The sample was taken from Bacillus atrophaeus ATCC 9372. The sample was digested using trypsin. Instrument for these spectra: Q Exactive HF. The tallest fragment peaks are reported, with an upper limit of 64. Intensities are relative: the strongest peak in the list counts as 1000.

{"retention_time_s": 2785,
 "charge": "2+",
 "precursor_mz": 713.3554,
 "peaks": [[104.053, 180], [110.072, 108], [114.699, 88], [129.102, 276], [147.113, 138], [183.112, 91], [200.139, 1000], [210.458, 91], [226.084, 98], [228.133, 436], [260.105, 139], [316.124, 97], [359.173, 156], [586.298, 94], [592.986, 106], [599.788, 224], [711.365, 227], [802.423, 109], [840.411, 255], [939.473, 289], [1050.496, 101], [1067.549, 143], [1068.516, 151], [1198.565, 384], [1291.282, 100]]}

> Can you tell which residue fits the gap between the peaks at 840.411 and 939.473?
Here the gap is 99.062, a match for valine (V) with its residue mass of 99.068.

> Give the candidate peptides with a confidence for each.
1. NIMQVEYKDGTK, 99%

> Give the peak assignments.
147.113  y1
711.365  y6
840.411  y7
939.473  y8
1198.565  y10
599.788  y10^2
228.133  b2
359.173  b3
586.298  b5
129.102  y1-H2O
1050.496  y9-NH3
200.139  a2
260.105  int(MQ)
104.053  imm M